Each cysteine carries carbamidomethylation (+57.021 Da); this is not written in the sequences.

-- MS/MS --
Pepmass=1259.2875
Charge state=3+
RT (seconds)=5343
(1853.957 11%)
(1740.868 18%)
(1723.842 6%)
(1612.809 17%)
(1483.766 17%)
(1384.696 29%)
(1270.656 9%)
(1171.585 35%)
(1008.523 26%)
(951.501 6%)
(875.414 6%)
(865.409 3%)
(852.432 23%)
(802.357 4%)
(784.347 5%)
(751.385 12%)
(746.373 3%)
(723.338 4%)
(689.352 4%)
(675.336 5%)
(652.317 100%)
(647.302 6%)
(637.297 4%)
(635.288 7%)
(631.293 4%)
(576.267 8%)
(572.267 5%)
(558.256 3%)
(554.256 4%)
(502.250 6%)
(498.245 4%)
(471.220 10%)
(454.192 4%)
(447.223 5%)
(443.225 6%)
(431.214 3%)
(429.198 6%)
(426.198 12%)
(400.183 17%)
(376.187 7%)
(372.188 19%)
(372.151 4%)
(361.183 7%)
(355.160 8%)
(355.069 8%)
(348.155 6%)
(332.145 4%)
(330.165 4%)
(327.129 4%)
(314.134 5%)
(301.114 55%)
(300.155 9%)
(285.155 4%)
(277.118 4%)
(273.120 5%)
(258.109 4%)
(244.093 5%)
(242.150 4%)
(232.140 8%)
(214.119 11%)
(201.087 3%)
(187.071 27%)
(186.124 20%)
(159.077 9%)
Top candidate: GENVATTEVAEVFEALDFLQEVNVYGVTVPGHEGR, 0.99
PTMs: none; Mass error: +0.8 ppm; Share of listed intensity explained: 87%; Cleavages seen: 21 of 34; Protein: Long-chain fatty acid transport protein 3 (SLC27A3, Q5K4L6); Taxon: Homo sapiens; Order taken from the database: G1-E2, T7-E8, V9-F18, P30-G31, G34-R35
Marked peaks:
* 232.140 = y2+ +GR
* 361.183 = y3+ +E
* 498.245 = y4+ +H
* 652.317 = y6+ +PG
* 751.385 = y7+ +V
* 852.432 = y8+ +T
* 951.501 = y9+ +V
* 1008.523 = y10+ +G
* 1171.585 = y11+ +Y
* 1270.656 = y12+ +V
* 1384.696 = y13+ +N
* 1483.766 = y14+ +V
* 1612.809 = y15+ +E
* 1740.868 = y16+ +Q
* 1853.957 = y17+ +L
* 187.071 = b2+ +GE
* 301.114 = b3+ +N
* 400.183 = b4+ +V
* 471.220 = b5+ +A
* 572.267 = b6+ +T
* 802.357 = b8+ +TE
* 635.288 = y6-NH3+
* 1723.842 = y16-NH3+
* 454.192 = b5-NH3+
* 554.256 = b6-H2O+
* 784.347 = b8-H2O+
* 159.077 = a2+
* 273.120 = a3+
* 372.188 = a4+
* 443.225 = a5+
* 186.124 = int(NV-CO)
* 201.087 = int(AE)
* 214.119 = int(NV)
* 242.150 = int(LQ)
* 244.093 = int(EN)
* 258.109 = int(QE)
* 277.118 = int(FE)
* 285.155 = int(NVA)
* 300.155 = int(EVA)
* 314.134 = int(TTE-H2O)
* 330.165 = int(TEV)
* 332.145 = int(TTE)
* 348.155 = int(FEA)
* 376.187 = int(EVF)
* 429.198 = int(EVAE)
* 431.214 = int(TTEV)
* 447.223 = int(AEVF)

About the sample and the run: Material from Homo sapiens was analysed. Experimental condition: clinical group: histologically normal; time: fetal; material: ovary; extract: SDS-PAGE gel protein fractionation; method: gel fractionation, LTQ Orbitrap Velos; fraction: 10. Proteolysis was carried out with trypsin. Fragmented by HCD.